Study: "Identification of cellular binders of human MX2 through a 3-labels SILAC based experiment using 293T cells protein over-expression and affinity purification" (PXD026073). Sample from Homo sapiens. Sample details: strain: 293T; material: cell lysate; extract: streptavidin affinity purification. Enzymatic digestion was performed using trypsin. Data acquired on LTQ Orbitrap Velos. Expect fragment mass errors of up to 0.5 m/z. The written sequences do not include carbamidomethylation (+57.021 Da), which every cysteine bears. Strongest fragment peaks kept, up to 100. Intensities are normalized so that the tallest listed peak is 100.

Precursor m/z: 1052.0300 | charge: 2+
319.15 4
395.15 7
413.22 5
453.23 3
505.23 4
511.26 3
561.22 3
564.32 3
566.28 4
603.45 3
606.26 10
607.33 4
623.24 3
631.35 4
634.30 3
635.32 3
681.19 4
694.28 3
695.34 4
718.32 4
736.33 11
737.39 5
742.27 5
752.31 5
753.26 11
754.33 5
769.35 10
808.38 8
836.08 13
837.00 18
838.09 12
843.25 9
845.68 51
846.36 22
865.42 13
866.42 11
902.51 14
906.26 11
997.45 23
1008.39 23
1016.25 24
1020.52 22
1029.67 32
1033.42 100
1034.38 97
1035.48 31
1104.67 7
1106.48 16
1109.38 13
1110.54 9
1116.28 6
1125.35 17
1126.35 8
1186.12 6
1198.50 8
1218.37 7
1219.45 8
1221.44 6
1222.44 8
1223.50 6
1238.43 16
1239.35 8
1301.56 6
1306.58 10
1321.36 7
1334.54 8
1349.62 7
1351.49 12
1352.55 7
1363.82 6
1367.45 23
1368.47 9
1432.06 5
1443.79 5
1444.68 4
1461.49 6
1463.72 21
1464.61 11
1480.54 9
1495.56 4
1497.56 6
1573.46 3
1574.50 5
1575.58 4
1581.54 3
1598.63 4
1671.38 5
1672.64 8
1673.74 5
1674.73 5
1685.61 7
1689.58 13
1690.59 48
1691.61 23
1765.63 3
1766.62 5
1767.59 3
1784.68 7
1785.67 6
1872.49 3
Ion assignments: 319.15 y3; 505.23 y5; 606.26 y6; 769.35 y7; 997.45 y9; 1125.35 y10; 1238.43 y11; 1367.45 y12; 1480.54 y13; 1690.59 y15; 845.68 y15++; 902.51 y16++; 623.24 b6; 736.33 b7; 865.42 b8; 1106.48 b10; 1334.54 b12; 1497.56 b13; 1598.63 b14; 1685.61 b15; 1784.68 b16; 1349.62 y12-H2O; 1672.64 y15-H2O; 837.00 y15-H2O++; 395.15 b4-H2O; 718.32 b7-H2O; 1581.54 b14-NH3; 1306.58 a12; 607.33 y6 iso1; 737.39 b7 iso1; 1126.35 y10 iso1; 1239.35 y11 iso1; 1368.47 y12 iso1; 1691.61 y15 iso1; 1785.67 b16 iso1
Best match: DPSLPLLELQDIM(+31.99)TSVSGR (90%)
PTMs: dioxidation on M13
Chemical formula: C89H151N23O33S
Backbone bonds with an ion: 12 of 18
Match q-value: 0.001
Protein match: Acetyl-CoA carboxylase 1 (ACACA, Q13085)
Precursor neutral mass: 2102.045 Da